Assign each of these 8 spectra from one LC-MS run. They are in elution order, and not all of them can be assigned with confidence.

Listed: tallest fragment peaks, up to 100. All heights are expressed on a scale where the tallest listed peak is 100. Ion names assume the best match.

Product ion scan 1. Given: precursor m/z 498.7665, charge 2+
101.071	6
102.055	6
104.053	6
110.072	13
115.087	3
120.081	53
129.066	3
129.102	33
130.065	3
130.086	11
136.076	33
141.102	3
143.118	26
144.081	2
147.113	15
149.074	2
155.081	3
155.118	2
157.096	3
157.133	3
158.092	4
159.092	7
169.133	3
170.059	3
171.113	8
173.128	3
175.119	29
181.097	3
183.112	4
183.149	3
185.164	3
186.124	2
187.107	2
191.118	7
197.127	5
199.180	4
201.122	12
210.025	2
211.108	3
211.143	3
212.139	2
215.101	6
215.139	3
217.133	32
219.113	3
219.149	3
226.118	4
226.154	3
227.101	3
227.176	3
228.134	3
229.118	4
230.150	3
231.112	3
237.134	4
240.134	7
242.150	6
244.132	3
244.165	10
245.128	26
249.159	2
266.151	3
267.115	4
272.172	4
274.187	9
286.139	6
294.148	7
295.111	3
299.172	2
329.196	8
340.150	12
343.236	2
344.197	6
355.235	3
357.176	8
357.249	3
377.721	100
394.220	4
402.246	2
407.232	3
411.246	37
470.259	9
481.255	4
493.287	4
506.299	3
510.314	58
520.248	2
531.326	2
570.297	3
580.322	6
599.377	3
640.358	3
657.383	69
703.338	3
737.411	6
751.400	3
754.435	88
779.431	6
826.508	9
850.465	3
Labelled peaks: 110.072: immonium H; 120.081: immonium F; 158.092: y1-NH3+; 169.133: int(VP-CO); 175.119: y1+; 197.127: int(VP); 215.101: a2+; 217.133: int(PF-CO); 237.134: int(VH); 245.128: int(PF); 274.187: y2+; 329.196: y5++; 340.150: b3+; 344.197: int(VPF); 377.721: y6++; 394.220: y3-NH3+; 411.246: y3+; 481.255: int(PFVH); 493.287: y4-NH3+; 510.314: y4+; 580.322: int(PFVHV); 640.358: y5-NH3+; 657.383: y5+; 737.411: y6-NH3+; 754.435: y6+
Top candidate: (+27.99)-DVPFVHVR
Match confidence: strong, 90%

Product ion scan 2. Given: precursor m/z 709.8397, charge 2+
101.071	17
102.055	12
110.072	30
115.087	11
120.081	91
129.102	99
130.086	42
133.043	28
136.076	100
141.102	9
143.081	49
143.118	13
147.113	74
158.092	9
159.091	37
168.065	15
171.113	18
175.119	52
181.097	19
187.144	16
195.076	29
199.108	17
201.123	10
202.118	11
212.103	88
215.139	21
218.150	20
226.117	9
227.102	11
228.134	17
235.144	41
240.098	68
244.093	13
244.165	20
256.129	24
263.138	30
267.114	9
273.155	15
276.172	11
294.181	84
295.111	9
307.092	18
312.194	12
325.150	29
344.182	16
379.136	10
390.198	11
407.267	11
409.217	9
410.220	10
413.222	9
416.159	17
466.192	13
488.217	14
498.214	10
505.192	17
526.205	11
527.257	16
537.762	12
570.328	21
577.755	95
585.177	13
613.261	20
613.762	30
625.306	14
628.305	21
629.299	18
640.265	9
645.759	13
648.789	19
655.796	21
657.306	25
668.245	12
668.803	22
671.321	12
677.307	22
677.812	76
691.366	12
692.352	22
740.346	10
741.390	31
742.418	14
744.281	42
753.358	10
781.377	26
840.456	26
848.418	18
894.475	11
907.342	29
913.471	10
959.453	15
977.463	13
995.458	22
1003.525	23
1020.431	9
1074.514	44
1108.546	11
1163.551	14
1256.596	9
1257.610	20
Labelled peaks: 110.072: immonium H; 129.102: y1-H2O+; 130.086: y1-NH3+; 133.043: immonium C(cam); 136.076: immonium Y; 147.113: y1+; 201.123: y2-NH3+; 218.150: y2+; 228.134: a2+; 256.129: b2+; 390.198: y4+; 416.159: b3+; 527.257: y5+; 628.305: y6+; 741.390: y7+; 840.456: y8+; 1003.525: y9+; 1163.551: y10+
Top candidate: (+27.99)-NIC(+57.02)YVITHGDAK
Match confidence: strong, 85%

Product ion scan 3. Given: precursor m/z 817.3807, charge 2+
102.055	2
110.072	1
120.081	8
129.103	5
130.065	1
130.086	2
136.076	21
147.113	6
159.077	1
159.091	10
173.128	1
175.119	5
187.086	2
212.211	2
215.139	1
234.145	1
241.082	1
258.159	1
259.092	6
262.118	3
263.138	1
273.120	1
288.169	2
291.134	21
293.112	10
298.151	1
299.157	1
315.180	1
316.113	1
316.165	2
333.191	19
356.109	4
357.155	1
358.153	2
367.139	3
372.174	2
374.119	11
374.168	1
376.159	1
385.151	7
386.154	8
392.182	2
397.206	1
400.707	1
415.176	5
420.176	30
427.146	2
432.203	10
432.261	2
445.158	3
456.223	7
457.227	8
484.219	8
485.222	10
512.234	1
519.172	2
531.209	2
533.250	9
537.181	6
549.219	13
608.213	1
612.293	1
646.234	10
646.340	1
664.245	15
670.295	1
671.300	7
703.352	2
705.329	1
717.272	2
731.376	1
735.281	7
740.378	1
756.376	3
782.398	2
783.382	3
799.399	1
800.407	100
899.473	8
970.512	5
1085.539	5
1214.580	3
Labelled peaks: 102.055: immonium E; 136.076: immonium Y; 175.119: y1+; 215.139: int(LT); 241.082: int(EE-H2O); 259.092: int(EE); 263.138: a2+; 273.120: b2-H2O+; 291.134: b2+; 293.112: int(YE); 316.113: int(EDA); 356.109: int(EED-H2O); 374.119: int(EED); 392.182: a3+; 400.707: y7++; 415.176: y3-NH3+; 420.176: b3+; 432.203: y3+; 445.158: int(EEDA); 531.209: b4-H2O+; 533.250: y4+; 537.181: int(YEED); 549.219: b4+; 646.234: b5-H2O+; 664.245: b5+; 703.352: y6+; 717.272: b6-H2O+; 735.281: b6+; 782.398: y7-H2O+; 783.382: y7-NH3+; 800.407: y7+; 899.473: y8+; 970.512: y9+; 1085.539: y10+; 1214.580: y11+
Top candidate: (+27.99)-VYEEDAVPGLTPC(+57.02)R
Match confidence: strong, 85%

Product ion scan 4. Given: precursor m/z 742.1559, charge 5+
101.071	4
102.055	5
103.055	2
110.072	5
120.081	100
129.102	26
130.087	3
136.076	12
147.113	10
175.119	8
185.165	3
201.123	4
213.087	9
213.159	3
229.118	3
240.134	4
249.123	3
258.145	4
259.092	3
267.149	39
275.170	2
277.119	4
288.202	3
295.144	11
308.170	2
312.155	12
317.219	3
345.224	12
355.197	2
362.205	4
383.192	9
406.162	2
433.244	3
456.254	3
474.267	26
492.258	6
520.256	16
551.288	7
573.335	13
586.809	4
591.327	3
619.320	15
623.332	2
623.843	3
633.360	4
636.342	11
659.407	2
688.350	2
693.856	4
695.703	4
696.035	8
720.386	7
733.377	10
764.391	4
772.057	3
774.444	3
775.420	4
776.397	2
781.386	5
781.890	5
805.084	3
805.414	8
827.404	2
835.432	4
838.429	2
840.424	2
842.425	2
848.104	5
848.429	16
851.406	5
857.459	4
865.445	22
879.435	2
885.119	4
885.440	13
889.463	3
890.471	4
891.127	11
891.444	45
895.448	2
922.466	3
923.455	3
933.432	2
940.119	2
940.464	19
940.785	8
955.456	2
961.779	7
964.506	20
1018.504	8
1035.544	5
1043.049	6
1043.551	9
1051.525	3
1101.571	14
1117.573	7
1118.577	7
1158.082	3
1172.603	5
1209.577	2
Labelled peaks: 101.071: immonium Q; 102.055: immonium E; 120.081: immonium F; 136.076: immonium Y; 175.119: y1+; 288.202: y2+; 345.224: y3+; 406.162: int(EFE); 456.254: y4-H2O+; 474.267: y4+; 573.335: y5+; 835.432: y7+; 922.466: b7+; 1035.544: b8+
Top candidate: KIEFEQFLPM(+15.99)MQAISNNK(+57.02)DQGGYEDFVEGLR
Match confidence: very weak, 15%
Close rivals: KIEFEQFLPM(+15.99)M(+57.02)QAISNNKDQGGYEDFVEGLR (very weak, 5%); KIEFEQFLPMM(+15.99)QAISNNKDQGGYE(+57.02)DFVEGLR (very weak, 5%)
Same sequence; the site is what is uncertain.

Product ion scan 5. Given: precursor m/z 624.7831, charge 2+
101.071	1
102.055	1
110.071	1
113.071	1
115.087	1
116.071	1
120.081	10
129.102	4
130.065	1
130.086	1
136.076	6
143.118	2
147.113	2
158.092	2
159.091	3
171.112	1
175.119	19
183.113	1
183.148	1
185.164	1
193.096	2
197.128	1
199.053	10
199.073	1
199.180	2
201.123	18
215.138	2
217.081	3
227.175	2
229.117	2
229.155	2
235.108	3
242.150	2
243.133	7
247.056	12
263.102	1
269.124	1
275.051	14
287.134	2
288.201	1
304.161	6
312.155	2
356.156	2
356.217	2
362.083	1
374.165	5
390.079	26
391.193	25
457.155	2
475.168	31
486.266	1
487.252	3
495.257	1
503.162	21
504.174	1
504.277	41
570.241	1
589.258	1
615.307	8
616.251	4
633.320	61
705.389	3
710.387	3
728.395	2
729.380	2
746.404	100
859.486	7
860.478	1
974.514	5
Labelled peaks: 102.055: immonium E; 158.092: y1-NH3+; 175.119: y1+; 183.113: int(LS-H2O); 199.073: int(SE-H2O); 199.180: int(IL-CO); 201.123: int(LS); 215.138: int(LE-CO); 217.081: int(SE); 227.175: int(IL); 229.117: int(DI); 243.133: int(LE); 247.056: a2+; 275.051: b2+; 287.134: y2-NH3+; 304.161: y2+; 356.217: int(ILE); 362.083: a3+; 374.165: y3-NH3+; 390.079: b3+; 391.193: y3+; 475.168: a4+; 486.266: y4-H2O+; 487.252: y4-NH3+; 503.162: b4+; 504.277: y4+; 615.307: y5-H2O+; 616.251: b5+; 633.320: y5+; 728.395: y6-H2O+; 729.380: y6-NH3+; 746.404: y6+; 859.486: y7+; 974.514: y8+
Top candidate: C(+39.99)MDILELSER
Match confidence: moderate, 75%

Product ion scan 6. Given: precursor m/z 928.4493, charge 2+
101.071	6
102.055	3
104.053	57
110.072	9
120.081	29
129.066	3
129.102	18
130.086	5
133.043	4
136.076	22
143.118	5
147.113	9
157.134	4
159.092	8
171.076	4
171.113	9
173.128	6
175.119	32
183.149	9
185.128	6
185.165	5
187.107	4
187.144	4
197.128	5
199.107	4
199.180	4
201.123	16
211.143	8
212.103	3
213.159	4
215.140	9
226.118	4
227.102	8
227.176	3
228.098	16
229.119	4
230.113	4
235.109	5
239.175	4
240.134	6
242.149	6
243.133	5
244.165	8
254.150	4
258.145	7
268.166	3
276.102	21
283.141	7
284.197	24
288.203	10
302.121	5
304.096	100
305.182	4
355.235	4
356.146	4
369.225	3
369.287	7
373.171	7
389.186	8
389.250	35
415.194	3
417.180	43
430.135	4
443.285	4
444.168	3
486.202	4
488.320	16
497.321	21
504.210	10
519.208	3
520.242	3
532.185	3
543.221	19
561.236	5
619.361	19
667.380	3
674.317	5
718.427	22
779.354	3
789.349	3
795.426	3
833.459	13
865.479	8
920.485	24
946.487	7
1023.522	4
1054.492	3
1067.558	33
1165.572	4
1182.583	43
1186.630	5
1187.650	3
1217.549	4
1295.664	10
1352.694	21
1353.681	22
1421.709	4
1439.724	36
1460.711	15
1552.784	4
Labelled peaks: 104.053: immonium M; 120.081: immonium F; 143.118: int(GL-CO); 171.113: int(GL); 173.128: int(IS-CO); 175.119: y1+; 187.144: int(TI-CO); 197.128: int(TI-H2O); 201.123: int(IS); 215.140: int(TI); 229.119: int(LD); 235.109: int(FS); 240.134: int(ISG-H2O); 258.145: int(ISG); 276.102: a3+; 288.203: y2+; 304.096: b3+; 373.171: int(SGLD); 389.186: a4+; 389.250: y3+; 417.180: b4+; 486.202: b5-H2O+; 488.320: y4+; 504.210: b5+; 543.221: b6-H2O+; 561.236: b6+; 619.361: y5+; 674.317: b7+; 718.427: y6+; 789.349: b8+; 833.459: y7+; 920.485: y8+; 1067.558: y9+; 1165.572: y10-NH3+; 1182.583: y10+; 1295.664: y11+; 1352.694: y12+; 1421.709: y13-H2O+; 1439.724: y13+; 1552.784: y14+
Top candidate: (+27.99)-SGMISGLDFSDVMVTIR
Match confidence: strong, 85%

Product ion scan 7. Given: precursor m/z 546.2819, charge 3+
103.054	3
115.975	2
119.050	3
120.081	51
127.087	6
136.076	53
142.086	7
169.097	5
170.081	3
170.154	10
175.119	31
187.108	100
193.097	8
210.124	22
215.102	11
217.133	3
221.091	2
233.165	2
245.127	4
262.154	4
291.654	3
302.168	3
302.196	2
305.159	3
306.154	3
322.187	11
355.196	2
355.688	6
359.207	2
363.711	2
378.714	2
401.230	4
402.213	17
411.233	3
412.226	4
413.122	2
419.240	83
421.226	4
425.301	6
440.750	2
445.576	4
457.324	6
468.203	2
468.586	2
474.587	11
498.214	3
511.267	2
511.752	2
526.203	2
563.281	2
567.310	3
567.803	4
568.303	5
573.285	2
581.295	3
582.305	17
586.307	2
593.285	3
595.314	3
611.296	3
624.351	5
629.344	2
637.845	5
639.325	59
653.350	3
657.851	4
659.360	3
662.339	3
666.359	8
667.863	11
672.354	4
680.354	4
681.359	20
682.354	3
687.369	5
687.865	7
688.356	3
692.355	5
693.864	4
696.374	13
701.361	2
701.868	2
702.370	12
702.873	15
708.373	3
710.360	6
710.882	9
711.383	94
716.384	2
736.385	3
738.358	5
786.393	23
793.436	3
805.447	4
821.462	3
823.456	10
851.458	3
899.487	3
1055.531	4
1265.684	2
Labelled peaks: 120.081: immonium F; 136.076: immonium Y; 169.097: int(VS-H2O); 175.119: y1+; 187.108: int(VS); 193.097: int(GY-CO); 210.124: y3++; 217.133: int(PF-CO); 221.091: int(GY); 245.127: int(PF); 291.654: y4++; 305.159: y2-NH3+; 322.187: y2+; 401.230: y3-H2O+; 402.213: y3-NH3+; 413.122: b4+; 419.240: y3+; 498.214: a5+; 526.203: b5+; 582.305: y4+; 639.325: y5+; 738.358: b7+; 786.393: y6+; 851.458: b8+; 899.487: y7+; 1055.531: b10+
Top candidate: DVSSIIVLFGYPFR, carrying an aluminium ion in place of three protons (+23.958 Da) at an undetermined site
Match confidence: strong, 90%

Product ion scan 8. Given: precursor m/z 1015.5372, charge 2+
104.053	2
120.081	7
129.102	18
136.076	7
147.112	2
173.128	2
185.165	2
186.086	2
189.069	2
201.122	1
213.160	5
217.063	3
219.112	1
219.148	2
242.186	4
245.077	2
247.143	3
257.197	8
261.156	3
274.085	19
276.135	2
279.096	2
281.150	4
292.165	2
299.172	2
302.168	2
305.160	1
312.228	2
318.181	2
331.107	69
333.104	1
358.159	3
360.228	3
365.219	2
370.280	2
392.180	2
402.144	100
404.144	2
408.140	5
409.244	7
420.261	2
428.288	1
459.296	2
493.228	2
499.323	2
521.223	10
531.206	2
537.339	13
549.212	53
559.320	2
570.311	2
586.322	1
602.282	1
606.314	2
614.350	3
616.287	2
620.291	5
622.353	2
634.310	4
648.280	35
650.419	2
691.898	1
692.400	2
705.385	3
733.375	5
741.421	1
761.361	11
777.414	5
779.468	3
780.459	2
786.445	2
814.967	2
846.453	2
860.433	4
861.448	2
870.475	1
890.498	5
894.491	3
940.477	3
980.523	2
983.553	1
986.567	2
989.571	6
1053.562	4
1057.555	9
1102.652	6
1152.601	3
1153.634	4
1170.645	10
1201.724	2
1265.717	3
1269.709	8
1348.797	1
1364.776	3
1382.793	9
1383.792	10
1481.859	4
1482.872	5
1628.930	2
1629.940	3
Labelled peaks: 104.053: immonium M; 120.081: immonium F; 136.076: immonium Y; 185.165: int(VL-CO); 186.086: int(GGA); 189.069: a2+; 213.160: int(VL); 217.063: b2+; 219.112: int(AF); 219.148: int(FV-CO); 242.186: int(IK); 245.077: int(DE); 247.143: int(FV); 257.197: int(KK); 274.085: b3+; 276.135: int(GAF); 279.096: int(YD); 281.150: y2+; 292.165: int(KY); 312.228: int(VLV); 318.181: int(AFV); 331.107: b4+; 358.159: int(DEI); 360.228: int(FVL); 370.280: int(IKK); 392.180: int(LYD); 402.144: b5+; 408.140: int(YDE); 409.244: y3+; 420.261: int(KKY); 459.296: int(FVLV); 499.323: int(EIKK); 521.223: int(LYDE); 531.206: b6-H2O+; 537.339: y4+; 549.212: b6+; 648.280: b7+; 650.419: y5+; 691.898: y11++; 692.400: y11++ isotope; 761.361: b8+; 779.468: y6+; 814.967: y13++; 860.433: b9+; 870.475: y15-NH3++; 894.491: y7+; 1057.555: y8+; 1170.645: y9+; 1269.709: y10+; 1364.776: y11-H2O+; 1382.793: y11+; 1383.792: y11+ isotope; 1481.859: y12+; 1482.872: y12+ isotope; 1628.930: y13+; 1629.940: y13+ isotope
Top candidate: (+27.99)-GMGGAFVLVLYDEIKKYV
Match confidence: strong, 90%

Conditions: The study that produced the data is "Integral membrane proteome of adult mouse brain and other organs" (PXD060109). Biological source: Mus musculus. Sample conditions: genotype: wild type; material: skeletal muscle; extract: integral membrane fraction (carbonate-extracted); time: adult. The protein sample was treated with trypsin for digestion.